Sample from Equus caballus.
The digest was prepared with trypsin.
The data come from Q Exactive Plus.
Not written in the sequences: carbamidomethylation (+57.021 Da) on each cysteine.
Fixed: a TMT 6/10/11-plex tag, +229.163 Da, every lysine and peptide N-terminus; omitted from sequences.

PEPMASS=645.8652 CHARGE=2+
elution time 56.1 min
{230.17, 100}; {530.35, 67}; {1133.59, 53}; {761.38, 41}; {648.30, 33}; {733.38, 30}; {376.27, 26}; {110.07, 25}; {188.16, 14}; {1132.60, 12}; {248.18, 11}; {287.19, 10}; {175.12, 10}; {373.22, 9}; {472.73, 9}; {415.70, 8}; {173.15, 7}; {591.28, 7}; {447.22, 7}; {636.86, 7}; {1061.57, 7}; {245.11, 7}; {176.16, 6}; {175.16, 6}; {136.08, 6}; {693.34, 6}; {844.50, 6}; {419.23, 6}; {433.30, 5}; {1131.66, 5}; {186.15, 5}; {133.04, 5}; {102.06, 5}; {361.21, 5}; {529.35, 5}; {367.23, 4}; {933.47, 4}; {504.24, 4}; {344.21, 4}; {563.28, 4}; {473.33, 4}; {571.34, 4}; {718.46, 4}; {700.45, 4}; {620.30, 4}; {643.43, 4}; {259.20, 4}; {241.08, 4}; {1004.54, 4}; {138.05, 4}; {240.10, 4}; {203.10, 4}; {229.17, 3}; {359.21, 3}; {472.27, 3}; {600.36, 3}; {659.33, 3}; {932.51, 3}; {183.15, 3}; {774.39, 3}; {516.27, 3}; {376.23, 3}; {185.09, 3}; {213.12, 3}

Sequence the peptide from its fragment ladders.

A neutral mass of 1289.716 Da follows from the precursor at m/z 645.8652 with charge 2+.

y ions read from the C-terminal end; the starting point is water plus a proton (19.018):
y1 376.27: +357.25 = K(+229.16)
y2 433.30: +57.03 = G
y3 530.35: +97.05 = P
y4 643.43: +113.08 = L/I
y5 700.45: +57.02 = G
y7 844.50: +144.05 = tentatively G + S, order unknown
y8 1004.54: +160.04 = C(+57.02)
From: last y ion; to: whole peptide (MH+); difference: 286.18 = G with the terminal +229.16

b series read N-terminus first; origin at a proton (1.007):
b1 287.19: +286.18 = G with the terminal +229.16
b2 447.22: +160.03 = C(+57.02)
b3 504.24: +57.02 = G
b4 591.28: +87.04 = S
b5 648.30: +57.02 = G
b6 761.38: +113.08 = L/I
Delta (MH+ - H2O - last b): 511.33 = a stretch that the mass alone does not identify

Answer: the peptide is GCGSGLPGK, with calculated mass 1289.717 Da. The masses do not tell L from I, so that choice is not read from the ladders.

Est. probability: 0.99
Annotation: 133.04 -> imm(C(cam)), 230.17 -> tag ion, 259.20 -> a1, 287.19 -> b1, 376.27 -> y1, 419.23 -> a2, 433.30 -> y2, 447.22 -> b2, 504.24 -> b3, 530.35 -> y3, 563.28 -> a4, 591.28 -> b4, 620.30 -> a5, 636.86 -> p-H2O^2, 643.43 -> y4, 648.30 -> b5, 700.45 -> y5, 733.38 -> a6, 761.38 -> b6, 844.50 -> y7, 1004.54 -> y8